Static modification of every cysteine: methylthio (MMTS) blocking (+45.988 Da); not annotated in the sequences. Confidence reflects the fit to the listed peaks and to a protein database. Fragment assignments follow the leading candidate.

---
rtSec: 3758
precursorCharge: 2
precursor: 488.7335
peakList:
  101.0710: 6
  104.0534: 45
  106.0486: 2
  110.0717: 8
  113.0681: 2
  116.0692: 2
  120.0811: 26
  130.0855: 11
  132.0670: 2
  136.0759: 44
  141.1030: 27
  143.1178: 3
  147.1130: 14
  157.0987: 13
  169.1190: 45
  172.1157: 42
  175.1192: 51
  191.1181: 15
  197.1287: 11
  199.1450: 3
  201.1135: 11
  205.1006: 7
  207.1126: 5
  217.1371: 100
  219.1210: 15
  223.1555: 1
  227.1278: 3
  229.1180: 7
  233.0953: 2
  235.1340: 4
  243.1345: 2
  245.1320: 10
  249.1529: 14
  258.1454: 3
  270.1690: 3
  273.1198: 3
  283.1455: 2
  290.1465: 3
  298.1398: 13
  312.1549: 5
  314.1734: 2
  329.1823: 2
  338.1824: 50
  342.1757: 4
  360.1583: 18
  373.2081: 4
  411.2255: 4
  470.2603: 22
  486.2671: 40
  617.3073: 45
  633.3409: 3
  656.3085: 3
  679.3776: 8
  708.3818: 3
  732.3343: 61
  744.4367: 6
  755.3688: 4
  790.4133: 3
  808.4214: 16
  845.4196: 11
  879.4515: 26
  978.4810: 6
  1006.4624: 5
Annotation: imm(M) = 104.0534 | y1 = 175.1192 | int PV = 197.1287 | a2 = 217.1371 | int ID = 229.1180 | b2 = 245.1320 | y2-NH3 = 273.1198 | y2 = 290.1465 | int PVD = 312.1549 | b3 = 360.1583 | y4 = 486.2671 | y5 = 617.3073 | y6 = 732.3343 | y7 = 845.4196
Proposed peptide: MIDMPVDR
Reliability: 99%
Calculated mass: 975.4518 Da | Error: +0.7 ppm | Matched intensity: 44% | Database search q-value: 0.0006 | Protein: RNA binding protein with serine rich domain 1 (RNPS1, E1BV45) | Measured neutral mass: 975.452 Da | Residues whose order the peaks leave open: P5-V6

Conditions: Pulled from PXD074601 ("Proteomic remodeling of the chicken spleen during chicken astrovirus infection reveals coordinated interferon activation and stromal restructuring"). Derived from Gallus gallus. The study asks how chicken astrovirus infection, linked to white chick syndrome, changes the spleen proteome. Twenty-one-day-old specific-pathogen-free White Leghorn chickens were orally infected with the virus or given PBS, and spleens taken 4 days later were compared by label-free quantitative proteomics and integrated with earlier RNA-seq data. Recorded for this sample: strain: specific-pathogen-free White Leghorn; material: spleen; time: 4 days post-infection. Digestion of the proteins employed trypsin. Data were collected on Q Exactive.